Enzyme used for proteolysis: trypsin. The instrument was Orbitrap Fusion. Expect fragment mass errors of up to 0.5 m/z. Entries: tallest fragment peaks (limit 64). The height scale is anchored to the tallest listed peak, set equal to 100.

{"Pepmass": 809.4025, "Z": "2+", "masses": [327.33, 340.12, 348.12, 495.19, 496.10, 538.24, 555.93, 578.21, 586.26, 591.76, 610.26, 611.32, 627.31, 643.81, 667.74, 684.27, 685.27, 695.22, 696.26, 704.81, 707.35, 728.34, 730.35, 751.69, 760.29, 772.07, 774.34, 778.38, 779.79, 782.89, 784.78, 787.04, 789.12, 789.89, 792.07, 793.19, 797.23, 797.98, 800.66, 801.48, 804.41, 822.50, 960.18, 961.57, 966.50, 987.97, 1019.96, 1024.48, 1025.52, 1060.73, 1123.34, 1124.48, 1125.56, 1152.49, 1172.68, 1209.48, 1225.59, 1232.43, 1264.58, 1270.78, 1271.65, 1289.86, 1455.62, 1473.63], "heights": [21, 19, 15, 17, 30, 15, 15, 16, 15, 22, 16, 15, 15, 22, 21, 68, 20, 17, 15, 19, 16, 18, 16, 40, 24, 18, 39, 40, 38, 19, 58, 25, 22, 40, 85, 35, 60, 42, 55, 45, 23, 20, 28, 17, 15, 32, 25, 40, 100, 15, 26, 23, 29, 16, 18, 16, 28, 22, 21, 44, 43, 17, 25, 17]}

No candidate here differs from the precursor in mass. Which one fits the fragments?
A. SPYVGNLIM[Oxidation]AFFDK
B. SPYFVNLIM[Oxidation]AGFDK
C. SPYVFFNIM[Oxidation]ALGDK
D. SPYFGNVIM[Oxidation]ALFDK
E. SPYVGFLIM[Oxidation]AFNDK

Pick B, SPYFVNLIM[Oxidation]AGFDK. Ion matches (b and y): 7 for A, 9 for B, 4 for C, 6 for D and 4 for E.

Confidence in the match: very strong, 99%
Labelled peaks: 684.27 y6 | 797.23 y7 | 800.66 precursor-H2O++ | 1270.78 y11 | 1271.65 y11 M+1 | 1024.48 y9 | 1123.34 y10 | 804.41 b7-NH3 | 1124.48 y10 M+1 | 685.27 y6 M+1 | 495.19 b4 | 1152.49 b10 | 1209.48 b11 | 348.12 b3